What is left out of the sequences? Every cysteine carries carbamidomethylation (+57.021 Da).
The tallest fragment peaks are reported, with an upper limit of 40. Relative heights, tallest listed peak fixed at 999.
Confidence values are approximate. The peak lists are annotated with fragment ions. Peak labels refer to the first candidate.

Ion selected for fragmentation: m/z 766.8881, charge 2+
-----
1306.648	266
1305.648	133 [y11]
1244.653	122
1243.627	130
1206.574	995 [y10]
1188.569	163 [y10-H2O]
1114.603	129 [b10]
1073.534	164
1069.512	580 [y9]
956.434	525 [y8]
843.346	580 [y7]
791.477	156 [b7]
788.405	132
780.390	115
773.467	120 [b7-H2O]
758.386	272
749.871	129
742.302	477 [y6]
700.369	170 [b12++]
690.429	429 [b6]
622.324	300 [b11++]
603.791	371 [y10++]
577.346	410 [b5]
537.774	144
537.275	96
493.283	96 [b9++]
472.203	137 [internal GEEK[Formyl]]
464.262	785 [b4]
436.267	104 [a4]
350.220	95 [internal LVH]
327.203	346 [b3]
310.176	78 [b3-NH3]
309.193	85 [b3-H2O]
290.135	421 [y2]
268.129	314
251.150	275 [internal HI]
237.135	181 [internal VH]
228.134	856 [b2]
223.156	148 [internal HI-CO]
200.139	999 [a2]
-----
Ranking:
1) NLVHIITHGEEK[Formyl]D, probability 0.90
Explained intensity: 84%
Backbone bonds with an ion: 10 of 12
Organism: Mus musculus

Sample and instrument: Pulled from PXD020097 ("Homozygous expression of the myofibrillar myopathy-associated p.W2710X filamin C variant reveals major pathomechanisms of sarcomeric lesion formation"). The sample material stems from Mus musculus. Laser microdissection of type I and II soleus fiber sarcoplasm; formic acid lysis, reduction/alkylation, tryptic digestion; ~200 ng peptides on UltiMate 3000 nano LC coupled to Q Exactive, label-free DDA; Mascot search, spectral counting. Sample conditions: material: soleus muscle fiber sarcoplasm, laser-microdissected; extract: tryptic digest. The digestion used trypsin. These spectra were measured on Q Exactive.